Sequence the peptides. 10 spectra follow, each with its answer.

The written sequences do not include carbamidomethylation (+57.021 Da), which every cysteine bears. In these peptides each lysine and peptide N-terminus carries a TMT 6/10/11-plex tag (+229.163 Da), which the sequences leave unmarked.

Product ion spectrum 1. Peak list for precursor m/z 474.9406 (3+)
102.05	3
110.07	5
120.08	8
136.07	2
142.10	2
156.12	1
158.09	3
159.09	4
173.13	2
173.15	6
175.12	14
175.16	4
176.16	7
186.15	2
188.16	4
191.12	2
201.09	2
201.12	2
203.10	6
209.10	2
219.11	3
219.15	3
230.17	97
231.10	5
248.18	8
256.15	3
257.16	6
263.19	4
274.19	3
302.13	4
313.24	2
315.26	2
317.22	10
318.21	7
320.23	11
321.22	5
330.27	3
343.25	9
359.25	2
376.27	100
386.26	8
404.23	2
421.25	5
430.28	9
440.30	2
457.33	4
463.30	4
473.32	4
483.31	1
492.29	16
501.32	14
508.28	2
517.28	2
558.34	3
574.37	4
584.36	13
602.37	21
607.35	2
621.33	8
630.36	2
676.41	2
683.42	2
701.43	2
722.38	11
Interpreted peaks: y1 175.12, y2 274.19, y3 421.25, y4 492.29, y5 621.33, y6 722.38, b1 343.25, b2 430.28, b3 501.32, b4 602.37, b5 701.43, y1-17 158.09, y2-17 257.16, y3-17 404.23, b3-18 483.31, b4-18 584.36, b5-18 683.42, a1 315.26, a3 473.32, a4 574.37, int TEA 302.13, imm(E) 102.05, imm(F) 120.08, whole tag 230.17
Best match: LSATVTEAFVR - very strong
Mods: only the fixed ones | From protein: Valine--tRNA ligase (Vars1, Q9Z1Q9) | Order taken from the database: none

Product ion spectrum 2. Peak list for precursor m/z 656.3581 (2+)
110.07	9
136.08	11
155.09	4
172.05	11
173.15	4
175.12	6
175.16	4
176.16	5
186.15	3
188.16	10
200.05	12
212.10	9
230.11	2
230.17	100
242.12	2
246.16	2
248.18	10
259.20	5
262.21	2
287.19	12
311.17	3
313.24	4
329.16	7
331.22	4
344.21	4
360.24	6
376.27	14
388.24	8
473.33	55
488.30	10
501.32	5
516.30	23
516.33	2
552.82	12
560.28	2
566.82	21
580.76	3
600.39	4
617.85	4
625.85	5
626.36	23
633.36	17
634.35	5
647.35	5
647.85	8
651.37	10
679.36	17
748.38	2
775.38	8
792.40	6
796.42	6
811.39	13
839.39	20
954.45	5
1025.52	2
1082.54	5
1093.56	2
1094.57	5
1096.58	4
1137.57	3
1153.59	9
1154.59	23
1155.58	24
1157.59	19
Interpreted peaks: y1 376.27, y2 473.33, y3 633.36, y4 796.42, y6 1025.52, b1 287.19, b2 388.24, b3 516.30, b4 679.36, b5 839.39, a1 259.20, a2 360.24, a3 488.30, a4 651.37, a5 811.39, p-18(2+) 647.35, imm(Y) 136.08, whole tag 230.17, p-18(2+)+i 647.85
Best match: GTQYCPK - very strong
Mods: only the fixed ones | From protein: Protein transport protein Sec16A (Sec16a, E9QAT4) | Order taken from the database: none

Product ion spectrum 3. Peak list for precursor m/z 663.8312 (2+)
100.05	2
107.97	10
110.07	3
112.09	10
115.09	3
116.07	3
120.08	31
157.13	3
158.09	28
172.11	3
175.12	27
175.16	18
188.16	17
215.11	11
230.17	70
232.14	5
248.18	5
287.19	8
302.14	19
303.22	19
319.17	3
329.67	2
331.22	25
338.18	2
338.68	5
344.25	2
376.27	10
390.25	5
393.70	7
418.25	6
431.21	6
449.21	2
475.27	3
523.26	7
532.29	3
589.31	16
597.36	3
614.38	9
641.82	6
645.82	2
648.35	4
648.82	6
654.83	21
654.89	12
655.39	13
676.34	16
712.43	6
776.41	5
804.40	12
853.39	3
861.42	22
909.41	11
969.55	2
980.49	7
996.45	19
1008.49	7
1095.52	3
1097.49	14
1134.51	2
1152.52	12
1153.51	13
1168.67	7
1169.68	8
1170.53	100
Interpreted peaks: y1 175.12, y2 232.14, y3 319.17, y5 523.26, y10 909.41, y11 996.45, b1 331.22, b2 418.25, b3 475.27, b4 532.29, b5 589.31, b6 676.34, b7 804.40, b8 861.42, b9 1008.49, b10 1095.52, y1-17 158.09, y2-17 215.11, y3-17 302.14, y4-17 449.21, a1 303.22, a2 390.25, a6 648.35, a7 776.41, a9 980.49, p-18(2+) 654.83, imm(R-17) 112.09, imm(F) 120.08, whole tag 230.17
Best match: TSGGGSQGFSGR - very strong
Mods: only the fixed ones | Order taken from the database: none

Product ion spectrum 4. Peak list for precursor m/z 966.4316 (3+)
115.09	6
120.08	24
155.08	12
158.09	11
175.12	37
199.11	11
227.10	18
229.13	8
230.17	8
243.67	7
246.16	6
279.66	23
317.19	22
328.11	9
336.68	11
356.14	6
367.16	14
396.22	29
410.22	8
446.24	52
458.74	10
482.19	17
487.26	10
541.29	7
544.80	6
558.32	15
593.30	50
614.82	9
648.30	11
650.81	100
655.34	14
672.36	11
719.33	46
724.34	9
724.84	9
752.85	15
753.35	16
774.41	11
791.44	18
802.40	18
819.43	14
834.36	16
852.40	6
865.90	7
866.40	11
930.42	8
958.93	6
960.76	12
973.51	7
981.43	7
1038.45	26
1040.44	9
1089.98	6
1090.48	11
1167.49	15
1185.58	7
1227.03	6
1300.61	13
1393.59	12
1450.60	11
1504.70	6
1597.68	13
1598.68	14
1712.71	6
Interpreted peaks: y1 175.12, y2 246.16, y3 317.19, y4 446.24, y6 648.30, y7 719.33, y8 834.36, y9 981.43, y10 1038.45, y11 1167.49, y13 1393.59, y14 1450.60, y15 1597.68, y16 1712.71, b3 558.32, b3(2+) 279.66, b4 672.36, b4(2+) 336.68, b5 819.43, b5(2+) 410.22, b6(2+) 458.74, b7 973.51, b7(2+) 487.26, b9 1185.58, b9(2+) 593.30, b10 1300.61, b10(2+) 650.81, b11(2+) 724.34, b12 1504.70, b12(2+) 752.85, b14(2+) 865.90, b15(2+) 930.42, b16(2+) 958.93, b18(2+) 1089.98, y1-17 158.09, y2-17 229.13, b3-17 541.29, b4-17 655.34, b5-17 802.40, a5 791.44, p-17(3+) 960.76, int PG 155.08, int PE-28 199.11, int PE 227.10, int PDD 328.11, int PEE 356.14, int PGPD 367.16, int PGPDD 482.19, imm(F) 120.08, whole tag 230.17, b11(2+)+i 724.84, b12(2+)+i 753.35, b14(2+)+i 866.40, b18(2+)+i 1090.48, y15+i 1598.68
Best match: GRDNFPGPDDFGPEEGFDASDEAAR - very strong
Mods: only the fixed ones | From protein: pre-mRNA 3' end processing protein WDR33 (Wdr33, Q8K4P0) | Order taken from the database: G1-D3, P8-D9, P13-E14, S20-D21

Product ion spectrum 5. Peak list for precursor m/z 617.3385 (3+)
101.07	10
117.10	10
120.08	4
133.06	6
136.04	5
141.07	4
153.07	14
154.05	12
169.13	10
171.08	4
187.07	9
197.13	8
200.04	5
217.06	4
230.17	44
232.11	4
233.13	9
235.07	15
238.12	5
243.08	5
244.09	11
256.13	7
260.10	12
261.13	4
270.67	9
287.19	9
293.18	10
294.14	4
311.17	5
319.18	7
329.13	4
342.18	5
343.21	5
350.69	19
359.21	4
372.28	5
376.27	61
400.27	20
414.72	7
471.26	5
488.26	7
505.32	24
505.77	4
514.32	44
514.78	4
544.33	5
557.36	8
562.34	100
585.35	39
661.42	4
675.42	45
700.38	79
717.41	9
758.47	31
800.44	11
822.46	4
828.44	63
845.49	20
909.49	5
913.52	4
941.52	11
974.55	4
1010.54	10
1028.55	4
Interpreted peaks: y1 376.27, y2 505.32, y3 562.34, y4 675.42, y5 822.46, y6 909.49, b1 287.19, b2 400.27, b3 514.32, b4 585.35, b5 700.38, b6 828.44, b7 941.52, b8 1028.55, y3-18 544.33, y6-64 845.49, b8-18 1010.54, a2 372.28, a4 557.36, a6 800.44, a7 913.52, int AD 187.07, int SM[Oxidation]-18 217.06, int M[Oxidation]L-28 233.13, int SM[Oxidation] 235.07, int DQ 244.09, int M[Oxidation]L 261.13, imm(Q) 101.07, whole tag 230.17
Best match: GLNADQLSM[Oxidation]LGEK - very strong
Mods: oxidation on M9 | From protein: Signal transducer and activator of transcription 1 (Stat1, P42225) | Order taken from the database: none

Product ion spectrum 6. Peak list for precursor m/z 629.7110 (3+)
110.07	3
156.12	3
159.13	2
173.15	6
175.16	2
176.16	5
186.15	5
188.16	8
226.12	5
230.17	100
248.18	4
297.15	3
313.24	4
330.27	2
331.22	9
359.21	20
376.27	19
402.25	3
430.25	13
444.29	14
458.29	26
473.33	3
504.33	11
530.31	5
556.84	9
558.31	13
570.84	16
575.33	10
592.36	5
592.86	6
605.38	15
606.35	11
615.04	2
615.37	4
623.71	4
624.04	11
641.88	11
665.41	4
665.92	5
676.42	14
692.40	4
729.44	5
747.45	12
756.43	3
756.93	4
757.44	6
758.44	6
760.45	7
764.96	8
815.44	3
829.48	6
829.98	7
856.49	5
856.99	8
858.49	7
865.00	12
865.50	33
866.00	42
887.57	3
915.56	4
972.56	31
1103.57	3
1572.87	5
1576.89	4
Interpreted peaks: y1 376.27, y2 504.33, y3 605.38, y4 676.42, y5 747.45, y7 972.56, y8(2+) 665.41, y9(2+) 729.44, y10(2+) 764.96, b1 359.21, b2 430.25, b3 558.31, b4 915.56, b4(2+) 458.29, b6(2+) 570.84, b7(2+) 606.35, b8(2+) 641.88, b9(2+) 692.40, b10(2+) 756.43, y6-17 858.49, a1 331.22, a2 402.25, a3 530.31, a4 887.57, p-18(3+) 623.71, p-17(3+) 624.04, int PQ 226.12, int PQA 297.15, whole tag 230.17, y8(2+)+i 665.92, b10(2+)+i 756.93, b10(2+)+2i 757.44
Best match: EAQKPQAATQK - very strong
Mods: only the fixed ones | From protein: SURP and G-patch domain-containing protein 1 (Sugp1, Q8CH02) | Order taken from the database: P5-Q6

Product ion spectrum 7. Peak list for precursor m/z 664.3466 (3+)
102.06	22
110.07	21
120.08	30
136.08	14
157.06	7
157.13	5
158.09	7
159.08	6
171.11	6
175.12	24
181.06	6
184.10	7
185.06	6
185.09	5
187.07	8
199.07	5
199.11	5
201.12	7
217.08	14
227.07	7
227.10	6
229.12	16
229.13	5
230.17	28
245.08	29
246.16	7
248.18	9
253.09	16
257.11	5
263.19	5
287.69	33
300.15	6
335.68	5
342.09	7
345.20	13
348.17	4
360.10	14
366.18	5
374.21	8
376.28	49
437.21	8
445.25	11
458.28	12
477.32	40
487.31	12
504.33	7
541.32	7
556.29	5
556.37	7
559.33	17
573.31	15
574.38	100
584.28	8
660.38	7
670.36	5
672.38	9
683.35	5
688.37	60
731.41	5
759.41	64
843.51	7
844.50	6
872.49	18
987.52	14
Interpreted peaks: y1 376.28, y2 477.32, y3 574.38, y3(2+) 287.69, b1 345.20, b2 458.28, b3 559.33, b4 688.37, b5 759.41, b6 872.49, b7 987.52, y3-18 556.37, y4-17 672.38, b3-18 541.32, b4-18 670.36, a4 660.38, a5 731.41, a6 844.50, int DA-28 159.08, int PT-28 171.11, int DA 187.07, int PT 199.11, int LD-28 201.12, int DE-28 217.08, int DE-18 227.07, int LD 229.12, int DE 245.08, int ALD 300.15, int DED-18 342.09, int DED 360.10, imm(E) 102.06, whole tag 230.17
Best match: DLTEALDEDADPTK - very strong
Mods: only the fixed ones | From protein: Bromodomain adjacent to zinc finger domain protein 1A (Baz1a, O88379) | Order taken from the database: E8-D11

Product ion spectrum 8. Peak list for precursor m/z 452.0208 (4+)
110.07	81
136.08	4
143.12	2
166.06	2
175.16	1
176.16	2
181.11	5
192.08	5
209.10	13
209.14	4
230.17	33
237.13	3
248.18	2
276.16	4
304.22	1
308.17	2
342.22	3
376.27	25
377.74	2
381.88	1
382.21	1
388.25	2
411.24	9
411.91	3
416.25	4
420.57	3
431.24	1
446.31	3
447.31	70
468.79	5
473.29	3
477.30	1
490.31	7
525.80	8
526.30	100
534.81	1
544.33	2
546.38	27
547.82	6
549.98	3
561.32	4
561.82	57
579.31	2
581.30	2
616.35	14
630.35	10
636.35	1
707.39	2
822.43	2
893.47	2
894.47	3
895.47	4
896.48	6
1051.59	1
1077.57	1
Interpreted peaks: y1 376.27, y2 447.31, y3 546.38, y4(2+) 342.22, y5(2+) 377.74, b1 416.25, b2 579.31, b3(2+) 468.79, b4 1051.59, b4(2+) 526.30, b5(2+) 561.82, b6(2+) 630.35, b6(3+) 420.57, a1 388.25, int AH-28 181.11, int AH 209.10, int HV-28 209.14, int HV 237.13, int AHV 308.17, int KD 473.29, int KDA 544.33, int YKD 636.35, int YKDA 707.39, imm(H) 110.07, imm(Y) 136.08, whole tag 230.17
Best match: WYKDAHVAK - very strong
Mods: only the fixed ones | From protein: eIF5-mimic protein 2 (Bzw1, Q9CQC6) | Order taken from the database: none

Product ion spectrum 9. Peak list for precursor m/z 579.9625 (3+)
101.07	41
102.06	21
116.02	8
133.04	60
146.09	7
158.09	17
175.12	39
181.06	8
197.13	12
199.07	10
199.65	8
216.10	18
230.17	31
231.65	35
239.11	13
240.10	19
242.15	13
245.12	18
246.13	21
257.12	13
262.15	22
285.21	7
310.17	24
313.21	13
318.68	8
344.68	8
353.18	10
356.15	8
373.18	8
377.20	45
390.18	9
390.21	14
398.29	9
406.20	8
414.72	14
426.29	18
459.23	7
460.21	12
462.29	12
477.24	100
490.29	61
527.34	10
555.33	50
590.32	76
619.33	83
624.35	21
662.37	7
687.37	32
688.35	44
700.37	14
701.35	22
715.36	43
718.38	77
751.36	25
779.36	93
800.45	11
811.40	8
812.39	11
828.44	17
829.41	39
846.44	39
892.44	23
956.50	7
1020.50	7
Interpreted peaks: y1 175.12, y2 262.15, y3 390.21, y4 477.24, y5 590.32, y6 718.38, y7 846.44, b1 377.20, b2 490.29, b3 619.33, b4 779.36, b5 892.44, b6 1020.50, y1-17 158.09, y2-17 245.12, y3-17 373.18, y4-18 459.23, y4-17 460.21, y6-18 700.37, y6-17 701.35, y7-17 829.41, y7-18(2+) 414.72, b2-64 426.29, b3-64 555.33, b4-64 715.36, b5-64 828.44, b6-64 956.50, a2 462.29, a4 751.36, int SQ 216.10, int IQ 242.15, int QQ 257.12, imm(Q) 101.07, imm(E) 102.06, imm(C(cam)) 133.04, whole tag 230.17
Best match: M[Oxidation]IECIQQLSQSR - very strong
Mods: oxidation on M1 | From protein: Deoxynucleoside triphosphate triphosphohydrolase SAMHD1 (Samhd1, Q60710) | Order taken from the database: none

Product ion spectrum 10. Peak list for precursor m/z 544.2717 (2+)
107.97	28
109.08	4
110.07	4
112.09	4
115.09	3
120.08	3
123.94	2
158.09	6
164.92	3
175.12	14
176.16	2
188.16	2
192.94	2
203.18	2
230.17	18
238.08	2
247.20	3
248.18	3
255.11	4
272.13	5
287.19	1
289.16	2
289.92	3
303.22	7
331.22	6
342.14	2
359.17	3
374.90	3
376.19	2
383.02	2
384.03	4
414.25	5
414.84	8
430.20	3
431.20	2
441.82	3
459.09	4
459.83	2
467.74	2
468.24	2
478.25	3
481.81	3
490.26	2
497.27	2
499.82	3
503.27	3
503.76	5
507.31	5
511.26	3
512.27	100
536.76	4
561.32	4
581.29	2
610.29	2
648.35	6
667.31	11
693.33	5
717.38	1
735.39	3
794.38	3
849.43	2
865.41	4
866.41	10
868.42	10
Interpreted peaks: y1 175.12, y2 289.16, y3 376.19, y5 610.29, b1 331.22, b2 478.25, y1-17 158.09, y2-17 272.13, y3-17 359.17, y6-64 693.33, b2-64 414.25, b3-64 561.32, b4-64 648.35, b5-64 735.39, b6-64 849.43, a1 303.22, p-64(2+) 512.27, imm(R-17) 112.09, imm(F) 120.08, whole tag 230.17
Best match: TM[Oxidation]FSSNR - strong
Mods: oxidation on M2 | Order taken from the database: F3-S4

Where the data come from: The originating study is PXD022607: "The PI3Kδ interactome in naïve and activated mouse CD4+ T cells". The sample is from Mus musculus. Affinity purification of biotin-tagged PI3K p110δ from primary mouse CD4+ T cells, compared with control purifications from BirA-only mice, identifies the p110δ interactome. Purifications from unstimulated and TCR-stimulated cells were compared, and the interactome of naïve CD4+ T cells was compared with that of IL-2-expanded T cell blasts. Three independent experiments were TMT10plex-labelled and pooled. Sample details: material: CD4+ T cell blasts; extract: streptavidin affinity purification; mixed: p110δ-AviTag vs control pull-down, unstimulated vs TCR-stimulated. The proteins underwent trypsin digestion. Fragmentation was carried out by HCD, with Q Exactive Plus as the instrument.